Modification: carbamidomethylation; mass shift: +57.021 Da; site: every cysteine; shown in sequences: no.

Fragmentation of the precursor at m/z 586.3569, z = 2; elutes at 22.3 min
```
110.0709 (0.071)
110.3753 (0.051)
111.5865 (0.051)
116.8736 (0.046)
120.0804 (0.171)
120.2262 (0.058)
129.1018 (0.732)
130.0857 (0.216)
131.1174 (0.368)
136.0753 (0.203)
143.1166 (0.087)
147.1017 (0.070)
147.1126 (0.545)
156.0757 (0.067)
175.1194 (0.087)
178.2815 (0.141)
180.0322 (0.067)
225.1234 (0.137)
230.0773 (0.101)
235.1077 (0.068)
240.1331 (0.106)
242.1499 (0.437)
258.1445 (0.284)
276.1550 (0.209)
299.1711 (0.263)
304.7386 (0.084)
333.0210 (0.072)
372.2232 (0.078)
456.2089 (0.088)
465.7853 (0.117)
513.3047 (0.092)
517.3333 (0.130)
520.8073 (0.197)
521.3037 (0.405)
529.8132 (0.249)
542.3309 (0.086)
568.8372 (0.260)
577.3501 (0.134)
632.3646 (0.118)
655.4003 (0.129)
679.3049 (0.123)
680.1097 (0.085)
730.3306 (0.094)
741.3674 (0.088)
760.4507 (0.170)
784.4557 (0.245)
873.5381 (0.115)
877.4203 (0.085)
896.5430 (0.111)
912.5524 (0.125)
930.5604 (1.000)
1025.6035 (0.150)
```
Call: LQGLKDKIEK (0.99)
Chemical formula: C52H94N14O16 | Explained intensity: 64% | Backbone bonds with an ion: 8 of 9 | Order not fixed by the main ion series: K7-I8
Fragment annotation: 129.1018 is y1-18, 130.0857 is y1-17, 147.1126 is y1, 225.1234 is b2-17, 242.1499 is b2, 258.1445 is y2-18, 276.1550 is y2, 299.1711 is b3, 372.2232 is int KDK, 465.7853 is y8^2, 513.3047 is b9^2, 517.3333 is y4, 520.8073 is y9-18^2, 521.3037 is y9-17^2, 529.8132 is y9^2, 577.3501 is parent-18^2, 632.3646 is y5, 760.4507 is y6, 873.5381 is y7, 912.5524 is y8-18, 930.5604 is y8, 1025.6035 is b9

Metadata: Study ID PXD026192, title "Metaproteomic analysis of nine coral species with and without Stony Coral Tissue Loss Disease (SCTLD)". Sample conditions: organism: Meandrina meandrites; material: coral nubbin (tissue with skeleton). Digested with trypsin. MS instrument: Orbitrap Fusion Lumos.